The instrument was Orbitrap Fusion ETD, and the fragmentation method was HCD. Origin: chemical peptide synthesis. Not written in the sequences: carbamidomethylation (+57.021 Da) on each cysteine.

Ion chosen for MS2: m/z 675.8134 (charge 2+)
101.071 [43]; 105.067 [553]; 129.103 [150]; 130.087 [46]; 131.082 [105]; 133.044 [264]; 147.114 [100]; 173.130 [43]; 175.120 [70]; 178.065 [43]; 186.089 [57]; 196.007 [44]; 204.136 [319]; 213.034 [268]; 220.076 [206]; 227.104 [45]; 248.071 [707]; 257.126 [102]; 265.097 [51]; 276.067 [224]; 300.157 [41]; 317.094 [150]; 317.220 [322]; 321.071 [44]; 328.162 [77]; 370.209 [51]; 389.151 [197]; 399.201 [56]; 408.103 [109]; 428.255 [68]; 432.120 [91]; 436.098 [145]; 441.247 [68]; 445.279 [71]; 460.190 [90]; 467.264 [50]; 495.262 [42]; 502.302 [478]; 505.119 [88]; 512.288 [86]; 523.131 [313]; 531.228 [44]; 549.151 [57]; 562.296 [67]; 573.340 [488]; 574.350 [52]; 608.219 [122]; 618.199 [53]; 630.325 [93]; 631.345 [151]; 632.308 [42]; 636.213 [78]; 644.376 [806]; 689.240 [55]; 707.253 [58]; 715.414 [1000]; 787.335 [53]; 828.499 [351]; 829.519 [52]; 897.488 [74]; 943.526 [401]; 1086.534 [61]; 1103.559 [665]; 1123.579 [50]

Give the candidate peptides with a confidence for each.
- SCCDLAAAGQLGK (99%)

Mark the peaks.
y_1 at 147.11; y_2 at 204.14; y_3 at 317.22; y_4 at 445.28; y_5 at 502.30; y_6 at 573.34; y_7 at 644.38; y_8 at 715.41; y_9 at 828.50; y_10 at 943.53; y_11 at 1103.56; b_2 at 248.07; b_3 at 408.10; b_4 at 523.13; b_5 at 636.21; b_6 at 707.25; y_1-18 at 129.10; y_1-17 at 130.09; y_4-17 at 428.26; y_11-17 at 1086.53; b_4-18 at 505.12; b_5-18 at 618.20; b_6-18 at 689.24; a_2 at 220.08; a_5 at 608.22; internal GQ at 186.09; internal AGQ at 257.13; internal CD at 276.07; internal DLA at 300.16; internal CC at 321.07; internal AAGQ at 328.16; internal AGQL at 370.21; internal CDL at 389.15; internal CCD at 436.10; internal CDLA at 460.19; immonium Q at 101.07; immonium C(cam) at 133.04; y_6 iso1 at 574.35